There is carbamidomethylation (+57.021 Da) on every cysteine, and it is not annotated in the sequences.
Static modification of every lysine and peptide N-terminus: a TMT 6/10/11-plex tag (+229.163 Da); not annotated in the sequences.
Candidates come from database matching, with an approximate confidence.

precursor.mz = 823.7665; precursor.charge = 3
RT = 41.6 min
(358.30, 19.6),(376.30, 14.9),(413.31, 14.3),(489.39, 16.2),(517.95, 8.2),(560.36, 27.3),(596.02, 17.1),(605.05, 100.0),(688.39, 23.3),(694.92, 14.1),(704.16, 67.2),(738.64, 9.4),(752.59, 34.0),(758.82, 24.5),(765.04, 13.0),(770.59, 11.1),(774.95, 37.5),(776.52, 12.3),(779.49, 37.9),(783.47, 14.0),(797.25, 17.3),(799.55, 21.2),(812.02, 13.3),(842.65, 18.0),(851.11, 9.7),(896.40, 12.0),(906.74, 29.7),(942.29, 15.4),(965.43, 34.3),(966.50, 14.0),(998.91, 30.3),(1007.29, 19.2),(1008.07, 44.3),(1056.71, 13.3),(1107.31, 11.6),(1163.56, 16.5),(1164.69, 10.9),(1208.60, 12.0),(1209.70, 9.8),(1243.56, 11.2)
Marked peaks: y(1) 376.30, y(2) 489.39, y(3) 560.36, y(4) 688.39, y(5)++ 413.31, y(10) 1208.60, y(10)++ 605.05, y(12)++ 704.16, y(17)++ 1008.07, y(18)++ 1056.71, b(1) 358.30, b(5) 783.47, y(10)-H2O++ 596.02, y(12)-H2O++ 694.92, b(9)-H3PO4 1163.56, b(15)-H3PO4++ 842.65, b(16)-H3PO4++ 906.74, b(17)-H3PO4++ 942.29, b(13)-H3PO4++ or y(13)-H3PO4++ 738.64, b(6) or y(6) 896.40, b(18)-H3PO4++ or y(17)-H2O++ 998.91, b(9)-H3PO4 13C 1164.69, y(10) 13C 1209.70
Candidate peptides:
  QPAQELS(ph)PTPGGTAHQALK: 0.90
  QPAQELSPT(ph)PGGTAHQALK: 0.10
The site of the modification is ambiguous.
Chemical formula: C99[13C]8H176N27[15N]2O35P
Calculated monoisotopic mass: 2468.2830 Da
Precursor mass error: -2.2 ppm
Intensity explained: 62%
Bonds covered: 10 of 18
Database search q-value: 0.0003
Measured neutral mass: 2468.278 Da
Order not fixed by the main ion series: A3-E5, L6-S7, P8-T9, P10-A14

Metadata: The sample derives from Homo sapiens. The sample: strain: HEK293T; material: cells; extract: phosphopeptide enrichment (Fe-NTA); fraction: 5. Protein cleavage by trypsin. For these measurements the instrument was Orbitrap Fusion Lumos and fragmentation was done by CID. Fragments were measured at unit resolution, so match them within 0.5 m/z.